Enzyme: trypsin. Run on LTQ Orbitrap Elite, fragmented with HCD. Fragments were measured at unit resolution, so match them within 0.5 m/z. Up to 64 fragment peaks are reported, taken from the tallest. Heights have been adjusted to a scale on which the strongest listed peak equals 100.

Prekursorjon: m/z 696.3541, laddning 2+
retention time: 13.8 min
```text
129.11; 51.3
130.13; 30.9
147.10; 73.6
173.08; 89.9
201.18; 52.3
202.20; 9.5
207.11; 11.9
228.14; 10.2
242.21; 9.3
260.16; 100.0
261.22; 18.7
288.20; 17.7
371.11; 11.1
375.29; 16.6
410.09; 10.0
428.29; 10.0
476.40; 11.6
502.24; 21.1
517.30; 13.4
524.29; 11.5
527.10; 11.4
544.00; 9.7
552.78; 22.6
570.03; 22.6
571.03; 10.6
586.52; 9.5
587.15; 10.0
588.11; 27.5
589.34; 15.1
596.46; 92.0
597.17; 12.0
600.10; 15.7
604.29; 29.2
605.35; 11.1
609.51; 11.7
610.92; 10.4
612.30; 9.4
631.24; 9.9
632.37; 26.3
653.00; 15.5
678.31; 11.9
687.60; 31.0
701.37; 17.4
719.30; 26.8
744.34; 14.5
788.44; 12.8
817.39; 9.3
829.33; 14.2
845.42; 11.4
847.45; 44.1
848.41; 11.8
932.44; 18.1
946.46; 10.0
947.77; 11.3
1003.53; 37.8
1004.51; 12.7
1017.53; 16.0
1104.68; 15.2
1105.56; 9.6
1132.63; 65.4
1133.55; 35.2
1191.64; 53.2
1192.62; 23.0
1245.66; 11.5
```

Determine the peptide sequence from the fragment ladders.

Converting the precursor at m/z 696.3541 (2+) to neutral mass gives 1390.694 Da.

y-ion ladder, read starting at the C-terminus, from H2O plus a proton (19.018):
y1 147.10: +128.08 = K/Q
y3 375.29: +228.19 = possibly D + L/I, or E + V, or M + P, or N + N (order not shown)
y5 604.29: +229.00 = possibly D + N, or K/Q + T (order not shown)
y6 719.30: +115.01 = D
y7 847.45: +128.15 = K/Q
y8 946.46: +99.01 = V
y9 1003.53: +57.07 = G
y10 1104.68: +101.15 = T
y11 1191.64: +86.96 = S
MH+ exceeds the last y ion by 200.06, corresponding to possibly A + E, or C + P, or L/I + S, or T + V (order not shown)

Reading the b ions from the N-terminus, with a proton (1.007) as the start:
b2 201.18: +200.17 = possibly A + E, or C + P, or L/I + S, or T + V (order not shown)
b3 288.20: +87.02 = S
b ion 788.44: +500.24 = an open gap
b ion 1017.53: +229.09 = possibly D + N, or K/Q + T (order not shown)
b ion 1132.63: +115.10 = D
b ion 1245.66: +113.03 = L/I
Last b ion to MH+ minus water: 128.03 = K/Q

So far the sequence reads [200.17]STGV(K/Q)D[229.09]DL(K/Q), with masses in place of the unread parts. Read L as L or I.

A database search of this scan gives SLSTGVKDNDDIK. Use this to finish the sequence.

200.17 = SL (calculated 200.116)
229.09 = ND (calculated 229.070)
The peptide's calculated mass is 1390.694 Da.

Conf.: confident, 99%
Labelled peaks: 129.11 (y1-H2O), 147.10 (y1), 173.08 (a2), 201.18 (b2), 242.21 (y2-H2O), 260.16 (a3 or y2), 288.20 (b3), 375.29 (y3), 428.29 (b5-H2O), 502.24 (y9++), 517.30 (a6), 552.78 (y10++), 596.46 (y11++), 604.29 (y5), 605.35 (y5 isotope), 653.00 (y12++), 687.60 (p-H2O++), 701.37 (y6-H2O), 719.30 (y6), 788.44 (b8), 847.45 (y7), 848.41 (y7 isotope), 946.46 (y8), 1003.53 (y9), 1004.51 (y9 isotope), 1017.53 (b10), 1104.68 (y10), 1105.56 (y10 isotope), 1132.63 (b11), 1133.55 (b11 isotope), 1191.64 (y11), 1192.62 (y11 isotope), 1245.66 (b12)